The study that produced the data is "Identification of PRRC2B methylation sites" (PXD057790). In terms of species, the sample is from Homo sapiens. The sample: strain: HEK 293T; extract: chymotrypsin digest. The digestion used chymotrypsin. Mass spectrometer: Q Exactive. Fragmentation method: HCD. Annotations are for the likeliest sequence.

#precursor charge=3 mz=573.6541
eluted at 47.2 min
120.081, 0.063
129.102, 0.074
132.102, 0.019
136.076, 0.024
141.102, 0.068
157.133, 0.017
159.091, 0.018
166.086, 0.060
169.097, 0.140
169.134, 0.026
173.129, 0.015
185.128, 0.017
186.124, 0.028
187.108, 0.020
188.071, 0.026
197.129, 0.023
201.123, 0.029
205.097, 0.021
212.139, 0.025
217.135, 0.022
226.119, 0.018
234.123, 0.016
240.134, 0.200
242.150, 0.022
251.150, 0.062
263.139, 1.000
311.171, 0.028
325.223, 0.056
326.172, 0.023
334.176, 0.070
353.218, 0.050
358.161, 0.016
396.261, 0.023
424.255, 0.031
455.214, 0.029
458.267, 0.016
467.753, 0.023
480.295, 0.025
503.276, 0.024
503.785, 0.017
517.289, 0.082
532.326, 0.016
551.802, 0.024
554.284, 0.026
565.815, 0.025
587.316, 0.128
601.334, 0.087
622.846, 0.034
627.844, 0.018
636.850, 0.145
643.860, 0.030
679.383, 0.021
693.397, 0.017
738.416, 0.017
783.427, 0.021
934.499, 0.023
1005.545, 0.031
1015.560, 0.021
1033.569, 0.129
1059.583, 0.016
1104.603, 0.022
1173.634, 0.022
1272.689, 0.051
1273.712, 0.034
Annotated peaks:
mz,ion
120.081,F immonium
141.102,internal PA-CO
157.133,internal AI-CO
166.086,y1
169.097,internal PA
169.134,internal PV-CO
185.128,internal AI
197.129,internal PV
240.134,internal PAA
251.150,b2
263.139,y2
326.172,internal PVE
334.176,y3
353.218,internal PAAI
358.161,internal VEE
424.255,internal PAAIA
455.214,internal PVEE
467.753,b8²⁺
480.295,b4
517.289,b9²⁺
554.284,internal PVEEV
565.815,b10²⁺
601.334,b11²⁺
627.844,b12-H2O²⁺
636.850,b12²⁺
693.397,b13²⁺
934.499,b8
1015.560,b9-H2O
1033.569,b9
1272.689,b12
Interpretation: LHKTPVEEVPAAIAPF 99%
Modifications: none; Explained intensity: 73%; Source protein: Splicing factor 3B subunit 3 (SF3B3, Q15393); Residues: 940-955; Protein's organism: Homo sapiens; Residues the ladder does not order: L1-H2, K3-T4, P5-E8